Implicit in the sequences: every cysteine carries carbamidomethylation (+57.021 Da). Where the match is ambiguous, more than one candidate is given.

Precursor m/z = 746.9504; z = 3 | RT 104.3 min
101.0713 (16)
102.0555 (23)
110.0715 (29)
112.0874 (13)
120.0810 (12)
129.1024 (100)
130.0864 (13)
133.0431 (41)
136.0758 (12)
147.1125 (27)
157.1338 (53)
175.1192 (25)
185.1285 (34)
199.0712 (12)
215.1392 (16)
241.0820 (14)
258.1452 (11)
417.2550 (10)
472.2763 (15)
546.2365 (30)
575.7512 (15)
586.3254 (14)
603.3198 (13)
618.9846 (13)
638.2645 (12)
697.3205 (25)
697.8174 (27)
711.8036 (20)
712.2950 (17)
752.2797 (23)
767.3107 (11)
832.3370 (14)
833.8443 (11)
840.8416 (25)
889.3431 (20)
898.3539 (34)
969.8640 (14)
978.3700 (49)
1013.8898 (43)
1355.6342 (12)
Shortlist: {"EEEEEEEEEDDSAEEGGAAR": "weak, 45%"}
Measured neutral mass: 2237.829 Da
Ion assignments:
101.0713 (16) = ?
102.0555 (23) = a1
110.0715 (29) = ?
112.0874 (13) = R-NH3 immonium
120.0810 (12) = ?
129.1024 (100) = ?
130.0864 (13) = ?
133.0431 (41) = ?
136.0758 (12) = ?
147.1125 (27) = ?
157.1338 (53) = ?
175.1192 (25) = y1
185.1285 (34) = ?
199.0712 (12) = ?
215.1392 (16) = ?
241.0820 (14) = b2-H2O
258.1452 (11) = ?
417.2550 (10) = ?
472.2763 (15) = ?
546.2365 (30) = ?
575.7512 (15) = ?
586.3254 (14) = ?
603.3198 (13) = ?
618.9846 (13) = ?
638.2645 (12) = ?
697.3205 (25) = ?
697.8174 (27) = ?
711.8036 (20) = ?
712.2950 (17) = ?
752.2797 (23) = ?
767.3107 (11) = ?
832.3370 (14) = ?
833.8443 (11) = ?
840.8416 (25) = ?
889.3431 (20) = ?
898.3539 (34) = ?
969.8640 (14) = ?
978.3700 (49) = ?
1013.8898 (43) = ?
1355.6342 (12) = ?

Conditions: Sample source (organism): Homo sapiens. Phosphoproteomics of human multiple myeloma cell lines to study RAS-related signaling. Here two lines, MM.1S and AMO-1, are profiled in three biological replicates each, label-free. Digestion was done with trypsin. Measured on Q Exactive Plus (HCD).